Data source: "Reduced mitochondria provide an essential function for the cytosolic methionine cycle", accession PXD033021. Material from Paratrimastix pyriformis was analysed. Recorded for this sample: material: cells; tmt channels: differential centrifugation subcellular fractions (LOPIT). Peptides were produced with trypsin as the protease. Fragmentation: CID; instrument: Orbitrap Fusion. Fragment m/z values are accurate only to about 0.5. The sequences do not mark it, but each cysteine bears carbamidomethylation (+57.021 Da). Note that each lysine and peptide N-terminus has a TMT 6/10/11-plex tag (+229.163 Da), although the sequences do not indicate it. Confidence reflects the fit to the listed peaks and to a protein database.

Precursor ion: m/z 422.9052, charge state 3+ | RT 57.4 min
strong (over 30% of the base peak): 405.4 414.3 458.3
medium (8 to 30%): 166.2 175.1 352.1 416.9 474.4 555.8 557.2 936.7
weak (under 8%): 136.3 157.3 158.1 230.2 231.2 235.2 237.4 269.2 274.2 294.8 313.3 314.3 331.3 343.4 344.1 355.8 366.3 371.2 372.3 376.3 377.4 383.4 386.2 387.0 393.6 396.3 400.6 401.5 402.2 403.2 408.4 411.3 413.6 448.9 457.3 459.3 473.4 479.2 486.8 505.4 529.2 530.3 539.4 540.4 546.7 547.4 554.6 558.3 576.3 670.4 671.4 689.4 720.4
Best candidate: IDVYTDRR [near certain, 99%]
Monoisotopic mass: 1265.6931 Da
Precursor error: +0.5 ppm
Intensity explained: 57%
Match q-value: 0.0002
Source protein: Translation machinery-associated protein 46 (PAPYR_2783, A0ABQ8UT89)
Position in protein: 133-140
Residues the ladder does not order: none
Fragment matches: 166.2 [y2^2], 175.1 [y1], 331.3 [y2], 343.4 [b1], 352.1 [b4-H2O^2 or b4-NH3^2], 355.8 [y5^2], 405.4 [y6^2], 411.3 [b5^2], 416.9 [p-H2O^3], 458.3 [b2], 459.3 [b2 M+1], 530.3 [y4-NH3], 539.4 [b3-H2O], 540.4 [b3-H2O M+1], 547.4 [y4], 557.2 [b3], 558.3 [b3 M+1], 720.4 [b4], 936.7 [b6]